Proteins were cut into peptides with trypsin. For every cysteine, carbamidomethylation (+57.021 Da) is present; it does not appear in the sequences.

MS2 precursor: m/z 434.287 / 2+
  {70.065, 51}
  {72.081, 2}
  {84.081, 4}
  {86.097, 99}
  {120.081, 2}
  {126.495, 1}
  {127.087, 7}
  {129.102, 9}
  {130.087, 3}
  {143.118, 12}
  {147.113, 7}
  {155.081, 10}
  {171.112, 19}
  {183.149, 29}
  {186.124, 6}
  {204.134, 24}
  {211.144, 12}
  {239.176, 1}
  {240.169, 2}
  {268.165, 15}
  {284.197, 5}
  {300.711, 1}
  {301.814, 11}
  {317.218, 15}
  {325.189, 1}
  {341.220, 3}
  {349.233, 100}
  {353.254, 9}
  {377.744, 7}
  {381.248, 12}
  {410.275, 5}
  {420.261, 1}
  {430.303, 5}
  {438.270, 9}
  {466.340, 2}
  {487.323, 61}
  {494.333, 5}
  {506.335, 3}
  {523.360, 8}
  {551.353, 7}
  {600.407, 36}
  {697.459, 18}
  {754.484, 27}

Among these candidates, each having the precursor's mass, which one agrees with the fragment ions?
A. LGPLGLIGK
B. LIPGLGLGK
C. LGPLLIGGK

Pick A, LGPLGLIGK. Count the b and y ions that match: 16 for A, 9 for B and 13 for C.

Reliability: 99%
Ions assigned: 70.065 = immonium P; 84.081 = immonium K-NH3; 86.097 = immonium L/I; 127.087 = internal GP-CO; 129.102 = y(1)-H2O; 130.087 = y(1)-NH3; 143.118 = a(2); 147.113 = y(1); 155.081 = internal GP; 171.112 = b(2); 183.149 = internal PL-CO; 186.124 = y(2)-H2O; 204.134 = y(2); 211.144 = internal PL; 240.169 = a(3); 268.165 = b(3); 284.197 = internal LGL; 300.711 = y(6)++; 317.218 = y(3); 325.189 = internal GPLG; 341.220 = internal GLIG; 349.233 = y(7)++; 353.254 = a(4); 377.744 = y(8)++; 381.248 = b(4); 410.275 = a(5); 420.261 = b(5)-H2O; 430.303 = y(4); 438.270 = b(5); 487.323 = y(5); 494.333 = internal PLGLI; 523.360 = a(6); 551.353 = b(6); 600.407 = y(6); 697.459 = y(7); 754.484 = y(8)